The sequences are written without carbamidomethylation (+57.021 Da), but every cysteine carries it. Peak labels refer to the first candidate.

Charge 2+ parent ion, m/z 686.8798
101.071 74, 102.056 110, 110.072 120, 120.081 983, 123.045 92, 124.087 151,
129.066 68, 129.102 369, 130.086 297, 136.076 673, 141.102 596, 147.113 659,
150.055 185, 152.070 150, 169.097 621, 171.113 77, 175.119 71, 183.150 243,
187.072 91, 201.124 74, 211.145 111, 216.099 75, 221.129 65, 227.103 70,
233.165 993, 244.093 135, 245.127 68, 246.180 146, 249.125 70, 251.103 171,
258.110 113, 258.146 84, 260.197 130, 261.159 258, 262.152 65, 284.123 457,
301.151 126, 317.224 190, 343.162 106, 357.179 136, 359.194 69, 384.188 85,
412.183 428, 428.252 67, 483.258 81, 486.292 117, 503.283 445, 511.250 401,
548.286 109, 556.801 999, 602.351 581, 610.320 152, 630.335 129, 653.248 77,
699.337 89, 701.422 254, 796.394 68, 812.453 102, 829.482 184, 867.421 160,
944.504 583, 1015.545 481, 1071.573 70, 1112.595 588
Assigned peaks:
mz,ion
101.071,Imm-Q
102.056,Imm-E
120.081,Imm-F
129.102,y(1)-H2O
130.086,y(1)-NH3
141.102,int(PA-CO)
147.113,y(1)
169.097,int(PA)
171.113,int(AV)
187.072,int(AD)
216.099,int(DQ-CO)
233.165,a(2)
244.093,int(DQ)
245.127,int(FP)
246.180,y(2)
258.110,int(GEA)
261.159,b(2)
284.123,int(PAD)
343.162,int(DQV)
357.179,int(VGEA)
412.183,int(PADQ)
428.252,y(4)-H2O
503.283,y(5)
511.250,int(PADQV)
548.286,y(11)-NH3++
556.801,y(11)++
602.351,y(6)
610.320,int(PADQVV)
630.335,y(12)++
701.422,y(7)
812.453,y(8)-NH3
829.482,y(8)
944.504,y(9)
1015.545,y(10)
1112.595,y(11)
Call: IFPADQVVGEAVK
Est. probability: 99%
Alternatives: none close
Modifications: none
Monoisotopic mass: 1371.7398 Da
Mass error: +3.8 ppm
Explained intensity: 76%
Bonds covered: 10 of 12
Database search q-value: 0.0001
From protein: Probable enoyl-CoA hydratase, mitochondrial (ech-6, P34559)
Residues: 210-222
Taxon: Caenorhabditis elegans
Observed mass: 1371.745 Da

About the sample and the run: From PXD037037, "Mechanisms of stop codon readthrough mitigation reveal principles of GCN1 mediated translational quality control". Species in the dataset: Caenorhabditis elegans and Homo sapiens. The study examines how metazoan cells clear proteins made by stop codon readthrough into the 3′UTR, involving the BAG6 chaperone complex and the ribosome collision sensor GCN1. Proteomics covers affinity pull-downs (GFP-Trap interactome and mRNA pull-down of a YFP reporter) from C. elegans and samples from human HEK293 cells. Proteolysis was carried out with trypsin. Precursors were fragmented using HCD; instrument: Q Exactive HF.